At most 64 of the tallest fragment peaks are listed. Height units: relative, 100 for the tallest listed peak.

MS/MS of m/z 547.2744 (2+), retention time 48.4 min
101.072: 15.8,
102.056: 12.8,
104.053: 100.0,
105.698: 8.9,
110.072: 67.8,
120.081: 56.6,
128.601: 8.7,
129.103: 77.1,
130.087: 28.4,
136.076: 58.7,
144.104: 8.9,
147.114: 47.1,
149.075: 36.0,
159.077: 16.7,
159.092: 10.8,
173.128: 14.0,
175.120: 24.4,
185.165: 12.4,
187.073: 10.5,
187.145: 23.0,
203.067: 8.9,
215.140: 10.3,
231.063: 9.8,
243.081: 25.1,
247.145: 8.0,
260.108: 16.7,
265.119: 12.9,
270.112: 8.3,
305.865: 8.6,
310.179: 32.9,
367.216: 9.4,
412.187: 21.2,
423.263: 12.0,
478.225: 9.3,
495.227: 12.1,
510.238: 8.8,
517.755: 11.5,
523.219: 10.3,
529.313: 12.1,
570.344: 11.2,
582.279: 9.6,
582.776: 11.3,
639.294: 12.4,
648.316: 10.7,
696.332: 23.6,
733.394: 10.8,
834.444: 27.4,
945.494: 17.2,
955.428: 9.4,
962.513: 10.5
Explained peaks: y(1)+ (147.114); y(2)+ (310.179); y(3)+ (423.263); y(5)+ (733.394); y(6)+ (834.444); y(7)+ (962.513); b(2)+ (260.108); y(1)-H2O+ (129.103); y(1)-NH3+ (130.087); b(2)-NH3+ (243.081); int TY (265.119); int TYF (412.187); Imm-Q (101.072); Imm-M (104.053); Imm-F (120.081); Imm-Y (136.076)
Proposed sequence: MQTYFLYK
Confidence: near certain, 99%
Modifications: none; Matched intensity: 53%; Protein: tRNA-splicing endonuclease subunit SEN34 (SEN34, P39707); Location: 180-187; Measured neutral mass: 1092.534 Da

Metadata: Species of origin: Saccharomyces cerevisiae. Sample details: material: mitochondria; genotype: wild type; method: Orbitrap Exploris 480, DDA positive mode. Protein cleavage by trypsin. Fragmented by HCD.